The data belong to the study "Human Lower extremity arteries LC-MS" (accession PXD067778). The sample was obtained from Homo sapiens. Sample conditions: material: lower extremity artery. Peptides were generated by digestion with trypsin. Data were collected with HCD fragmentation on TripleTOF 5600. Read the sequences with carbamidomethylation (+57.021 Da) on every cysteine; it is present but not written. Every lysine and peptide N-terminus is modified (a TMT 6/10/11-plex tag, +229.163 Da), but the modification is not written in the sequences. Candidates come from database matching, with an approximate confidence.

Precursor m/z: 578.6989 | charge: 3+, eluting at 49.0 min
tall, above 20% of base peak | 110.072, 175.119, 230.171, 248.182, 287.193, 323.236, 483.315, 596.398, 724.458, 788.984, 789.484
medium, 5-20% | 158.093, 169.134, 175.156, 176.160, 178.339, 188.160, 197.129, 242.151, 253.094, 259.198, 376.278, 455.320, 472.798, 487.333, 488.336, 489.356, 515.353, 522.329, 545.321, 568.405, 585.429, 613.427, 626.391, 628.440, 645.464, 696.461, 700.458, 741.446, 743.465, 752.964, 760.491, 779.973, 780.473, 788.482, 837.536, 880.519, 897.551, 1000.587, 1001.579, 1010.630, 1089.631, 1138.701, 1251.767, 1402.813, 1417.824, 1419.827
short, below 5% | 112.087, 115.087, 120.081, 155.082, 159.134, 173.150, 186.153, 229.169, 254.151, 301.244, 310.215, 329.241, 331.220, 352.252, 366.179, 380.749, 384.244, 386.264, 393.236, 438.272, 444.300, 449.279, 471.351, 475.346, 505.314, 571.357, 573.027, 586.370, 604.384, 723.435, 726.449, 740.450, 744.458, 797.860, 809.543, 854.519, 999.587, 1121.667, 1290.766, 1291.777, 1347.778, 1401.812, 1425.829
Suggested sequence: GPVLQLHDLKR
Conf.: 99%
Runners-up: none found
Modifications: only the fixed ones | Formula: C73[13C]8H138N20[15N]2O19 | Precursor mass error: +1.8 ppm | Bonds covered: 9 of 10 | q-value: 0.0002 | From protein: Cell surface glycoprotein MUC18 (MCAM, P43121) | Position in protein: 389-399 | Protein's organism: Homo sapiens | Order taken from the database: L9-K10
Marked peaks: 110.072 is imm(H), 112.087 is imm(R-NH3), 158.093 is y1-NH3+, 169.134 is int. PV-CO, 175.119 is y1+, 197.129 is int. PV, 230.171 is whole tag, 242.151 is int. LQ, 253.094 is int. HD, 259.198 is a1+, 287.193 is b1+, 310.215 is int. PVL, 323.236 is y3++, 366.179 is int. LHD, 380.749 is y4++, 384.244 is b2+, 438.272 is int. PVLQ, 449.279 is y5++, 455.320 is a3+, 471.351 is int. LK, 483.315 is b3+, 515.353 is y2-NH3+, 545.321 is b8++, 568.405 is a4+, 573.027 is parent-NH3+++, 596.398 is b4+, 626.391 is y8++, 628.440 is y3-NH3+, 645.464 is y3+, 696.461 is a5+, 723.435 is int. HDLK, 724.458 is b5+, 743.465 is y4-NH3+, 760.491 is y4+, 809.543 is a6+, 837.536 is b6+, 880.519 is y5-NH3+, 897.551 is y5+, 1010.630 is y6+, 1089.631 is b8+, 1121.667 is y7-NH3+, 1138.701 is y7+